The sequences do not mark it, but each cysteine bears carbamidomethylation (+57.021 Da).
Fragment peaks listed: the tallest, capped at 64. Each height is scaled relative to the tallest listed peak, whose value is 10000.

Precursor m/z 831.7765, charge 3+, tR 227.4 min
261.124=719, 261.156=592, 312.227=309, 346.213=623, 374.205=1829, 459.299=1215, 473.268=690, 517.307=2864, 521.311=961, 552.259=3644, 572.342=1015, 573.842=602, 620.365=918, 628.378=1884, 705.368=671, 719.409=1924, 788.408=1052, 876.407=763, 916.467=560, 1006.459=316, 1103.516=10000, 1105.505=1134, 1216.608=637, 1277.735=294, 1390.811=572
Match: HKVELVVLDLMLPGEDGLSLCR
Confidence in the match: good
Close rivals: -
Modifications: only the fixed ones
Molecular formula: C109H185N29O33S2
Mass error: -2.2 ppm
Source protein: DNA-binding response regulator (gltR-I, Q88R63)
Location: 45-66
Organism: Pseudomonas putida
Stretches of unproven order: H1-D9, G14-D16, G17-R22
Labelled peaks: 312.227 is internal LVV | 517.307 is b9(2+) | 552.259 is y10(2+) | 573.842 is b10(2+) | 705.368 is y6 | 1006.459 is y9 | 1103.516 is y10 | 1216.608 is y11 | 1277.735 is b11 | 1390.811 is b12

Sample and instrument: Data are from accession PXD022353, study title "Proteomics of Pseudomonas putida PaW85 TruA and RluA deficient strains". The biological material was derived from Pseudomonas putida KT2440. The sample: strain: PaW85 (KT2440 isogenic); material: whole cells; genotype: truA deletion; medium: M9 glucose + casamino acids; time: mid-log phase. Digestion was done with trypsin. The experiment used LTQ Orbitrap XL as its mass spectrometer.